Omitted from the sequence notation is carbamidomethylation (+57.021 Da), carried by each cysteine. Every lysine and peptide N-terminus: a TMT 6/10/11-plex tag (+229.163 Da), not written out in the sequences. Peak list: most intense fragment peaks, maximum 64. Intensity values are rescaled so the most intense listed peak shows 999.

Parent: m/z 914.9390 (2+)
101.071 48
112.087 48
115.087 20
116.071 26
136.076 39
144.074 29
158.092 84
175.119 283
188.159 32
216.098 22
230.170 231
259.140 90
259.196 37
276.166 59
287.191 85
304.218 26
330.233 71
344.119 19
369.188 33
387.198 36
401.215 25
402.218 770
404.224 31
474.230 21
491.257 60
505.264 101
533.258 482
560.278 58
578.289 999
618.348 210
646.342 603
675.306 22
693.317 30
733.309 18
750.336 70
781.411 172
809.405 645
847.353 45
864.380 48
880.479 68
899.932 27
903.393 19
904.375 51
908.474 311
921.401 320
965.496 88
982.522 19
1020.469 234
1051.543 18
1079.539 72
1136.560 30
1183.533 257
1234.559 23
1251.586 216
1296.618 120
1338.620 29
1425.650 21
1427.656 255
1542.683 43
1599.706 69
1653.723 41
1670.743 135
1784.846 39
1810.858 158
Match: GDMLYVGNGDSSQTR (confident, 99%)
Chemical formula: C72[13C]4H122N21[15N]O28S
Share of listed intensity explained: 91%
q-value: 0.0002
Neutral mass: 1827.863 Da
Residues the ladder does not order: none
Marked peaks:
578.289	y5
402.218	b2
809.405	b5
646.342	b4
533.258	b3
921.401	y9
908.474	b6
175.119	y1
1183.533	y11
1427.656	y13
1020.469	y10
230.170	cleaved tag
1251.586	b10
618.348	a4
781.411	a5
1296.618	y12
505.264	a3
259.140	y2-NH3
965.496	b7
287.191	b1
158.092	y1-NH3
1079.539	b8
750.336	y7
880.479	a6
491.257	y4
276.166	y2
560.278	y5-H2O
904.375	y9-NH3
101.071	immonium Q
112.087	immonium R-NH3
864.380	y8
847.353	y8-NH3
1542.683	y14
136.076	immonium Y
259.196	a1
387.198	y3-NH3
404.224	y3
693.317	y6
1136.560	b9
1338.620	b11
1234.559	b10-NH3
216.098	int(SQ)
675.306	y6-H2O
1425.650	b12
474.230	y4-NH3
903.393	y9-H2O
344.119	int(GNGD)
1051.543	a8
733.309	y7-NH3

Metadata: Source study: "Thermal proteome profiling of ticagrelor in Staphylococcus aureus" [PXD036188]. Taxon: Staphylococcus aureus. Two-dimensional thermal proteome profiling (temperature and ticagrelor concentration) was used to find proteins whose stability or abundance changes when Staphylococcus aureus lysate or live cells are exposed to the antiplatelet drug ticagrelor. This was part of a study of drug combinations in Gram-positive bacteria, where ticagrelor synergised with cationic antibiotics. Sample conditions: tmt mix: ticagrelor doses and temperatures (2D thermal proteome profiling). The protease used was trypsin. Measurements were performed with Q Exactive as the instrument.